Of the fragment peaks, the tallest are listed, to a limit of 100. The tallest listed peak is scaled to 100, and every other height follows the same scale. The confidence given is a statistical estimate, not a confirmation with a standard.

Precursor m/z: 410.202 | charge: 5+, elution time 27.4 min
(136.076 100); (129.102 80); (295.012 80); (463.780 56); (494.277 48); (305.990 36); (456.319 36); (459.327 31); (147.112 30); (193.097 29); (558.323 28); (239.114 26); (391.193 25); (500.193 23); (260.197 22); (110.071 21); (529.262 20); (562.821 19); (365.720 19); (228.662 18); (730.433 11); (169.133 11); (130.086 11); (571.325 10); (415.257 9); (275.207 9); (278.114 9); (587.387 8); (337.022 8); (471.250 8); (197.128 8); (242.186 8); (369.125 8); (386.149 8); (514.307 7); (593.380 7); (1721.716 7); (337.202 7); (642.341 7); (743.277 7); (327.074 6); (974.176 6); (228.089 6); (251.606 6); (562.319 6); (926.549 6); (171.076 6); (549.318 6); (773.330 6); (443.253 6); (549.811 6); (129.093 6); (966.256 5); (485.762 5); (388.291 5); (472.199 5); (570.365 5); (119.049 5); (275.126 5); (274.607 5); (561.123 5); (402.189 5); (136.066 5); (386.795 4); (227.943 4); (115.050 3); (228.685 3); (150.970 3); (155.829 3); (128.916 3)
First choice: THM(ox)NEGGYNTPVHHPVIK [near certain]
Mods: oxidation on M3 | Formula: C89H135N27O27S | Protein: Homeobox protein Mohawk (MKX, Q8IYA7) | Protein's organism: Homo sapiens
Fragment ions: 110.071 = imm(H) | 115.050 = int. GG | 129.102 = y1-18 | 130.086 = y1-17 | 136.076 = imm(Y) | 147.112 = y1 | 169.133 = int. PV-28 | 197.128 = int. PV | 228.662 = y4^2 | 239.114 = b2 | 242.186 = y2-18 | 260.197 = y2 | 275.126 = int. HH | 278.114 = int. YN | 365.720 = y6^2 | 386.149 = b3 | 415.257 = y7^2 | 456.319 = y4 | 463.780 = y8^2 | 472.199 = a4 | 500.193 = b4 | 514.307 = y9^2 | 562.319 = y10-18^2 | 562.821 = y10-17^2 | 571.325 = y10^2 | 593.380 = y5 | 730.433 = y6 | 743.277 = b7 | 926.549 = y8

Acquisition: Species: Homo sapiens. Peptides were generated by digestion with trypsin. Frag. method: HCD.